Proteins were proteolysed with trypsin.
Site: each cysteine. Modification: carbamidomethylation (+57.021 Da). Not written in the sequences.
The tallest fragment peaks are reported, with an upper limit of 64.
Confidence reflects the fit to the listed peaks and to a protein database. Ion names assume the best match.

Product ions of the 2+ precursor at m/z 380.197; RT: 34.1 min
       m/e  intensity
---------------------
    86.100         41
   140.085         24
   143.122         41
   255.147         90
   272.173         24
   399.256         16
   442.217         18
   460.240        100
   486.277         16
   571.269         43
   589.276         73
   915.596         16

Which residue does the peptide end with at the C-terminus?
Arginine, i.e. R.

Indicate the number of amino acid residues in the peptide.
Number of residues: 7.

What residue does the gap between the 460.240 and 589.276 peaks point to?
The residue mass of glutamate (E) is 129.043, which matches the gap of 129.036.

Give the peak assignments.
y2 (272.17), y4 (460.24), y5 (589.28), y2-17 (255.15), y5-18 (571.27)

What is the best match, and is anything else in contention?
- GLEGMPR, confident

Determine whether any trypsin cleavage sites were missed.
It has none.

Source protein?
D-lactate dehydrogenase (cytochrome) (EGM89_05095, A0AB74KMJ8, Helicobacter pylori), residues 318 to 324; number of other genes with the same peptide: 8.